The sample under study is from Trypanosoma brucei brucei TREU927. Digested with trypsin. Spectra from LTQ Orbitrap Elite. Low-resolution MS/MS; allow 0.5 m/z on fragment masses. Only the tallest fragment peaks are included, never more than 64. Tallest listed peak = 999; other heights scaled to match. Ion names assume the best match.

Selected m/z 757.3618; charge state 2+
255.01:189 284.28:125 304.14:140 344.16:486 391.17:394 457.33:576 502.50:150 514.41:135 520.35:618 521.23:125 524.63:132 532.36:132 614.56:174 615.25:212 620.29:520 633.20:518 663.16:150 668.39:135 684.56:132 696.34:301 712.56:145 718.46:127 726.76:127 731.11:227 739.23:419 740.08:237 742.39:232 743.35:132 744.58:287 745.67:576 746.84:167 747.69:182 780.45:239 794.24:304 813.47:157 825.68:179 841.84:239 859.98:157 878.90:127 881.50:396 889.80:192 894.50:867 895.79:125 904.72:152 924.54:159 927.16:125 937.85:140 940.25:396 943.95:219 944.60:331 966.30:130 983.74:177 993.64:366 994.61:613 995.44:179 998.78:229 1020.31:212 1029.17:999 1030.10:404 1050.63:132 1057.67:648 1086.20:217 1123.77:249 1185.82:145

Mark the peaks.
304.14 y2; 391.17 y3; 520.35 y4; 633.20 y5; 780.45 y6; 894.50 y7; 1057.67 y8; 344.16 b3; 457.33 b4; 620.29 b5; 881.50 b7; 994.61 b8; 1123.77 b9; 521.23 y4 iso1; 995.44 b8 iso1

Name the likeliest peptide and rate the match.
(ac)-TEALYNFIESER
Probability correct: 99%
Next best: nothing close

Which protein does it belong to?
Archaic Translocase of outer membrane 14 kDa subunit (Tb11.02.3310, Q385K8), residues 2 to 13.